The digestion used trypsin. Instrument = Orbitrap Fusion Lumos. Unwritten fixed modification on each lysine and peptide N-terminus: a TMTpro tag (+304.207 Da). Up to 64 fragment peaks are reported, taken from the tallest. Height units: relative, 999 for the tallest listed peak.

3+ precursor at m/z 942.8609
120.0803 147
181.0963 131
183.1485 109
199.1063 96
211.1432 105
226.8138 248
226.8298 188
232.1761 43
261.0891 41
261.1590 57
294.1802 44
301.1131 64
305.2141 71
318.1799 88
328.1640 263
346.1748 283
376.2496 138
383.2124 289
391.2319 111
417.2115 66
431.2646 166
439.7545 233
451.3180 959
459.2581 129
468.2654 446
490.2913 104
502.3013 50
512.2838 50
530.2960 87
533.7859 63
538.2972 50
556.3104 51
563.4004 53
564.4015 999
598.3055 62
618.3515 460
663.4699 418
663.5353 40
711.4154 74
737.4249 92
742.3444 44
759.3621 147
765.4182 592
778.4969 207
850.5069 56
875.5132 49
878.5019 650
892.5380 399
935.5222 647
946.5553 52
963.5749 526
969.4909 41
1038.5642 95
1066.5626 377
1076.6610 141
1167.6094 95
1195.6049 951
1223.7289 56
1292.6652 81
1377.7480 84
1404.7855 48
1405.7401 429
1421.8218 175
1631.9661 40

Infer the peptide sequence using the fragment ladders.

A precursor at m/z 942.8609 with charge 3+ means a neutral mass of 2825.561 Da.

y fragments, read from the C-terminus, starting with one water and one proton (19.018):
y1 451.3180: +432.3002 = K(+304.21)
y2 564.4015: +113.0835 = L/I
y3 663.4699: +99.0684 = V
y4 778.4969: +115.0270 = D
y5 892.5380: +114.0411 = N
y6 963.5749: +71.0369 = A
y7 1076.6610: +113.0861 = L/I
y8 1223.7289: +147.0679 = F
y10 1421.8218: +198.0929 = perhaps P + T (order unknown)
y12 1631.9661: +210.1443 = perhaps L/I + P (order unknown)
Delta (MH+ - last y): 1194.60 = a gap of unknown composition

b fragments, read from the N-terminus, starting with one proton (1.007):
b1 376.2496: +375.2423 = A with the terminal +304.21
b2 490.2913: +114.0417 = N
b3 618.3515: +128.0602 = Q
b4 765.4182: +147.0667 = F
b5 878.5019: +113.0837 = L/I
b6 935.5222: +57.0203 = G
b7 1066.5626: +131.0404 = M
b8 1195.6049: +129.0423 = E
b9 1292.6652: +97.0603 = P
b10 1405.7401: +113.0749 = L/I

Combined: ANQFLGMEPL<198.0929>FLANDVLK. These steps give only the mass of each gap. L = Leu or Ile.

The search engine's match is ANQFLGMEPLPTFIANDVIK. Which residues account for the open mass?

PT accounts for the 198.0929 gap (calc. 198.100).
Its calculated mass is 2825.565 Da, and the precursor gives 2825.561.

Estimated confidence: confident, 99%
What each peak is:
m/z 120.0803: immonium F
m/z 181.0963: internal PT-H2O
m/z 183.1485: internal PL-CO
m/z 199.1063: internal PT
m/z 211.1432: internal PL
m/z 261.0891: internal ME
m/z 261.1590: internal FL
m/z 301.1131: internal AND
m/z 305.2141: cleaved tag
m/z 318.1799: internal FLG
m/z 328.1640: internal PTF-H2O
m/z 346.1748: internal PTF
m/z 376.2496: b1
m/z 451.3180: y1
m/z 459.2581: internal LPTF
m/z 490.2913: b2
m/z 530.2960: internal PTFIA
m/z 556.3104: internal PLPTF
m/z 564.4015: y2
m/z 618.3515: b3
m/z 663.4699: y3
m/z 711.4154: y10++
m/z 737.4249: a4
m/z 765.4182: b4
m/z 778.4969: y4
m/z 850.5069: a5
m/z 875.5132: y5-NH3
m/z 878.5019: b5
m/z 892.5380: y5
m/z 935.5222: b6
m/z 946.5553: y6-NH3
m/z 963.5749: y6
m/z 1038.5642: a7
m/z 1066.5626: b7
m/z 1076.6610: y7
m/z 1167.6094: a8
m/z 1195.6049: b8
m/z 1223.7289: y8
m/z 1292.6652: b9
m/z 1377.7480: a10
m/z 1405.7401: b10
m/z 1421.8218: y10
m/z 1631.9661: y12